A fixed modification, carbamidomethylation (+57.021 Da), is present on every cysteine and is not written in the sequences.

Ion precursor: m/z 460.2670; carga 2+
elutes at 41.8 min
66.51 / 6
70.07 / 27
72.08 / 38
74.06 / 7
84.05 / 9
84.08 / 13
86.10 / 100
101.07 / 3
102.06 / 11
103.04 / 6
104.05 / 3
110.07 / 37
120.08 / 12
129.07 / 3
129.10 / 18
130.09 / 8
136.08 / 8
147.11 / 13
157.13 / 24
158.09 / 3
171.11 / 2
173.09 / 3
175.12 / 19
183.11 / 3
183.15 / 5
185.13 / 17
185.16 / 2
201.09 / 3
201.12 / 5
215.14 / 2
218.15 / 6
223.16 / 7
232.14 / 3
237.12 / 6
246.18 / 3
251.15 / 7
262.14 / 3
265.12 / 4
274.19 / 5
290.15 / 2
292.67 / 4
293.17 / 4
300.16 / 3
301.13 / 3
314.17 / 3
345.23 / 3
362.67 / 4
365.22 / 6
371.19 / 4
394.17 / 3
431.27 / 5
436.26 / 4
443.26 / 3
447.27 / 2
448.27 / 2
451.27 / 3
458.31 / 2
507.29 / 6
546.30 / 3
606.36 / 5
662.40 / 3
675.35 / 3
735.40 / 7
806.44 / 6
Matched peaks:
  72.08 imm. V
  84.05 imm. E-18
  84.08 imm. K-17
  86.10 imm. L/I
  102.06 imm. E
  120.08 imm. F
  129.10 y1-18
  130.09 y1-17
  147.11 y1
  157.13 a2
  171.11 internal VA
  173.09 internal AE-28
  185.13 b2
  201.09 internal AE
  201.12 y2-17
  218.15 y2
  290.15 internal AAF
  300.16 internal AEV
  314.17 b3
  365.22 y3
  371.19 internal AEVA
  436.26 y4
  507.29 y5
  606.36 y6
  735.40 y7
  806.44 y8
Putative IDs:
* LAEVAAFAK (confidence 99%)
Modifications: none
Chemical formula: C43H70N10O12
Theoretical neutral mass: 918.5175 Da
Precursor mass error: +2.2 ppm
Matched intensity: 60%
Backbone bonds with an ion: 8 of 8
Protein: Response regulator (MXAN_4438, Q1D414)
Residues: 283-291
Protein's organism: Myxococcus xanthus
Precursor neutral mass: 918.519 Da
Residues the ladder does not order: none

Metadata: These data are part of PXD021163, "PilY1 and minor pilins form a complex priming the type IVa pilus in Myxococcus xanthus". The sample analysed here came from Myxococcus xanthus DK 1622. Sample conditions: strain: DK1622 derivative. Protease for the digest: trypsin. Acquisition was done on Q Exactive.